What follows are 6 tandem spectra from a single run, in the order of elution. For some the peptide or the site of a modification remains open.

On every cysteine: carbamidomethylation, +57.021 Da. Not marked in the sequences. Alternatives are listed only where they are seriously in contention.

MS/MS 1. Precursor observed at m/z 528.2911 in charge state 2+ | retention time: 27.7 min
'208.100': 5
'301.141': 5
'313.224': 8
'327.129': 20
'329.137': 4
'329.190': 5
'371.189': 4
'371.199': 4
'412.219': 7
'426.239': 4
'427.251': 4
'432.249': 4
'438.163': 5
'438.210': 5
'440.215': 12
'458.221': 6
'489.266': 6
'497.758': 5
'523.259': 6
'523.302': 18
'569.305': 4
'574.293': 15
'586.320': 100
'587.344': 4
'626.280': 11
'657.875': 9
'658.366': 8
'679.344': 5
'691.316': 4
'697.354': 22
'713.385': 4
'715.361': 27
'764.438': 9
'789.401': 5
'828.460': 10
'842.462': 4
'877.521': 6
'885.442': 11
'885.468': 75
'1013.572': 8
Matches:
- AVGLEPGGDLK - near certain, 99%
Molecular formula: C46H78N12O16 | Precursor error: +1.7 ppm | Protein: M28-family zinc peptidase (CCNA_03205, A0A0H3CE84) | Residues the ladder does not order: A1-V2, G3-L4, G8-K11
Annotation: {"432.249": "y4+", "489.266": "y5+ +G", "586.320": "y6+ +P", "715.361": "y7+ +E", "885.468": "y9+ +GL", "697.354": "y7-H2O+", "327.129": "int PGGD", "440.215": "int PGGDL"}

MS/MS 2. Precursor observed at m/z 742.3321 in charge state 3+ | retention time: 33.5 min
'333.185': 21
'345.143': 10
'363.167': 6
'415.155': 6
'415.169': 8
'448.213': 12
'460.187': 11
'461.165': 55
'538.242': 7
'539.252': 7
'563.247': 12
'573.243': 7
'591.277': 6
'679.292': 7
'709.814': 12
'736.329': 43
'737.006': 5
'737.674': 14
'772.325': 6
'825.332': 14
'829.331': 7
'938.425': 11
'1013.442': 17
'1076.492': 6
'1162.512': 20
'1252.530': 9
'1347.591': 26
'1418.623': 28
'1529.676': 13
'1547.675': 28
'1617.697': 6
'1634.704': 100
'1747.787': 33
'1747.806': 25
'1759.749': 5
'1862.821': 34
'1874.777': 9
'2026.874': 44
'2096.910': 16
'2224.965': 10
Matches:
- QAYDLSEAGQSHLDFDDTGR - near certain, 99%
Molecular formula: C93H137N27O37 | Precursor error: +3.4 ppm | Protein: Glycosyltransferase (CCNA_01066, A0A0H3C6E6) | Residues the ladder does not order: G9-Q10, D14-F15, T18-R20
Annotation: {"333.185": "y3+ +TGR", "448.213": "y4+ +D", "563.247": "y5+ +D", "825.332": "y7+ +DF", "938.425": "y8+ +L", "538.242": "y9++ +H", "1162.512": "y10+ +S", "1347.591": "y12+ +GQ", "1418.623": "y13+ +A", "709.814": "y13++", "1547.675": "y14+ +E", "1634.704": "y15+ +S", "1747.787": "y16+ +L", "1862.821": "y17+ +D", "1013.442": "y18++ +Y", "2096.910": "y19+ +A", "363.167": "b3+ +QAY", "591.277": "b5+ +DL", "573.243": "y10-NH3++", "1529.676": "y14-H2O+", "1617.697": "y15-NH3+", "460.187": "b4-H2O+", "461.165": "b4-NH3+", "1759.749": "b16-H2O+", "1874.777": "b17-H2O+", "736.329": "prec-H2O+++", "2224.965": "prec+"}

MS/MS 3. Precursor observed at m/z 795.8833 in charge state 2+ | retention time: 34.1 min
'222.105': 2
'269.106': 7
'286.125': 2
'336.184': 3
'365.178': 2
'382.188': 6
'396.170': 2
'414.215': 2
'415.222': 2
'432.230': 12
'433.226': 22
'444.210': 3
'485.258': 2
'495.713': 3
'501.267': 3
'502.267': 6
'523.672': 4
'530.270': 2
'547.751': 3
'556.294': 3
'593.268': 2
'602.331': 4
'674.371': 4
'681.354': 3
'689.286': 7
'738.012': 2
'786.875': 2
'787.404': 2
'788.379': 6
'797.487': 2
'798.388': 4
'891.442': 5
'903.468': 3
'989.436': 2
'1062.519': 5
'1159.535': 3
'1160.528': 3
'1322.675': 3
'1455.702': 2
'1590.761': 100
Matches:
- HMLFCTQAVAPGMK - very likely, 90%
Molecular formula: C69H111N19O18S3 | Precursor error: +0.2 ppm | Protein: D-xylose 1-dehydrogenase (xylB, B8H1Z0) | Residues the ladder does not order: H1-M2, T6-A8, V9-A10, P11-K14
Annotation: {"432.230": "y4+", "602.331": "y6+ +VA", "1062.519": "y10+", "1322.675": "y12+ +LF", "269.106": "b2+ +HM", "382.188": "b3+ +L", "689.286": "b5+ +FC", "989.436": "b8+ +TQA", "1159.535": "b10+ +VA", "414.215": "y4-H2O+", "786.875": "prec-H2O++", "1590.761": "prec+", "1160.528": "b10+ M+1"}

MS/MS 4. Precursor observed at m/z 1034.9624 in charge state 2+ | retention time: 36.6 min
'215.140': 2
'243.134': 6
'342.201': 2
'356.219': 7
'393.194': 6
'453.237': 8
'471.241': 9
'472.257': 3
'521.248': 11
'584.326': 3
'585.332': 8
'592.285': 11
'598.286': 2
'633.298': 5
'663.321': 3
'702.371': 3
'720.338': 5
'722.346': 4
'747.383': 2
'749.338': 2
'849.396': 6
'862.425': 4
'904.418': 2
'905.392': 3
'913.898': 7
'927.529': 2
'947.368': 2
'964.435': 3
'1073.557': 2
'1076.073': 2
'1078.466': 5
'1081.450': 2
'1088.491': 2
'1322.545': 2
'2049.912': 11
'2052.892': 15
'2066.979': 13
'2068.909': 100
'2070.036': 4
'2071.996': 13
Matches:
- ELLDLYDENDEGAAQM(ox)AR - near certain, 99%
Molecular formula: C85H133N23O35S | Precursor error: +2.3 ppm | Protein: MerR-family transcriptional regulator (CCNA_00079, A0A0H3C4F7) | Residues the ladder does not order: E1-L2, N9-D10, M16-R18
Annotation: {"393.194": "y3+ +M(ox)AR", "521.248": "y4+ +Q", "592.285": "y5+ +A", "663.321": "y6+ +A", "720.338": "y7+ +G", "849.396": "y8+ +E", "1078.466": "y10+ +ND", "1322.545": "y12+ +DE", "913.898": "y16++", "243.134": "b2+ +EL", "356.219": "b3+ +L", "471.241": "b4+ +D", "584.326": "b5+ +L", "747.383": "b6+ +Y", "862.425": "b7+ +D", "905.392": "y16-NH3++", "453.237": "b4-H2O+", "1088.491": "b9-NH3+", "215.140": "a2+", "2068.909": "prec+", "342.201": "int LLD"}

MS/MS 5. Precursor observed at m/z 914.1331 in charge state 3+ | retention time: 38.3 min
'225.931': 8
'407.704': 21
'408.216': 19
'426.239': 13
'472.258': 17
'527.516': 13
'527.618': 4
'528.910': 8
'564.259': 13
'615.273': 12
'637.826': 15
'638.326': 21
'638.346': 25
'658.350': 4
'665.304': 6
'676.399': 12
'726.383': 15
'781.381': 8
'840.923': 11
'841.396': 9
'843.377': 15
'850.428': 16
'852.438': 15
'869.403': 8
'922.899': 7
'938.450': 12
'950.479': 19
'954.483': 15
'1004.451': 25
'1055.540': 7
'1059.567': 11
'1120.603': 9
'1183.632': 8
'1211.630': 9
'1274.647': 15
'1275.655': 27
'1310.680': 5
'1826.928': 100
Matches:
- FHEQEAVIVADAGVPGAVTIATNM(ox)AGR - toss-up, 60%
Annotation: {"564.259": "y5+", "665.304": "y6+ +T", "950.479": "y9+ +TIA", "1120.603": "y11+ +AV", "1274.647": "y13+ +PG", "637.826": "y13++", "841.396": "b7+", "954.483": "b8+ +I", "638.326": "y13++ M+1"}

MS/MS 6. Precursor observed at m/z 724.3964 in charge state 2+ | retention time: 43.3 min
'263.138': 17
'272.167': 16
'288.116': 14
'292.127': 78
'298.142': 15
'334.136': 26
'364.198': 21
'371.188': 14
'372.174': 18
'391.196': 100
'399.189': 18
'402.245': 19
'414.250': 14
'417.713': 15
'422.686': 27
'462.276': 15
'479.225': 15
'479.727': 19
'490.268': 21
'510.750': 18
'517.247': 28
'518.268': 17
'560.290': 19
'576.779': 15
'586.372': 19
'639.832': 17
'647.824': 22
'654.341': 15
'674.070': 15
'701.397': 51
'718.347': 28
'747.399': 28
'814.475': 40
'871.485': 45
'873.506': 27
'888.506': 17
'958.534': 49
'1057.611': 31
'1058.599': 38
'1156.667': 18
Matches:
- YGAVVSGLVEALGGR - near certain, 99%
Molecular formula: C64H106N18O20 | Precursor error: -3.3 ppm | Protein: DUF1330 domain-containing protein (CCNA_01232, A0A0H3C8Y6) | Residues the ladder does not order: Y1-A3, V9-A11, L12-R15
Annotation: {"402.245": "y4+", "701.397": "y7+ +VEA", "814.475": "y8+ +L", "871.485": "y9+ +G", "958.534": "y10+ +S", "1057.611": "y11+ +V", "1156.667": "y12+ +V", "292.127": "b3+ +YGA", "391.196": "b4+ +V", "490.268": "b5+ +V", "747.399": "b8+ +SGL"}

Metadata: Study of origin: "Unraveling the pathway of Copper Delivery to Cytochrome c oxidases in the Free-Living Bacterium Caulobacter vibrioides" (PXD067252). The sample comes from Caulobacter vibrioides NA1000. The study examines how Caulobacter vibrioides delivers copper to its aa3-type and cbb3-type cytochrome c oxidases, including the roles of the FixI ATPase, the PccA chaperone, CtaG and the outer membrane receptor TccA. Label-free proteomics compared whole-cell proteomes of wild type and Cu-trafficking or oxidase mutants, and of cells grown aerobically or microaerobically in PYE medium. Sample conditions: strain: NA1000; material: whole cells. Enzymatic digestion was performed using trypsin. The instrument in this experiment was timsTOF Pro.